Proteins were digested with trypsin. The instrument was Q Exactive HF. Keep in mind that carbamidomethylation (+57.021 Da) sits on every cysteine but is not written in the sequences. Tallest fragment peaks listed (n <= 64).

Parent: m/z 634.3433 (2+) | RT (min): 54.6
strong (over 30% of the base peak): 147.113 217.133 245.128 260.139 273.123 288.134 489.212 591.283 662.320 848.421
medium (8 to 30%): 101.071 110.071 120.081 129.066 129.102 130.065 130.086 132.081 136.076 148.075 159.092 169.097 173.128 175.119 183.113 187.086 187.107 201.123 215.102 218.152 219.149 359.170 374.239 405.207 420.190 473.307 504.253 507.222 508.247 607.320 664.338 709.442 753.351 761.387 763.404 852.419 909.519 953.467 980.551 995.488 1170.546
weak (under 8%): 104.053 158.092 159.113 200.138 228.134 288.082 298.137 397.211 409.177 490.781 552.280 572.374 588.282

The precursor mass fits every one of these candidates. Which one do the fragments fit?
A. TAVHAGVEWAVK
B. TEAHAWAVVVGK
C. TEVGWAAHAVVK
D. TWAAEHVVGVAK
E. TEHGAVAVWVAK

TWAAEHVVGVAK, option D.

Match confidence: 0.99
Peak identities:
- Imm-H, 110.071
- y1-H2O, 129.102
- y1-NH3, 130.086
- y1, 147.113
- Imm-W, 159.092
- y2-H2O, 200.138
- y2-NH3, 201.123
- y2, 218.152
- int GVA, 228.134
- a2, 260.139
- b2, 288.134
- b3, 359.170
- y4, 374.239
- y5, 473.307
- y10++, 490.781
- b11-H2O++, 552.280
- y6, 572.374
- y7, 709.442
- y9, 909.519
- y10, 980.551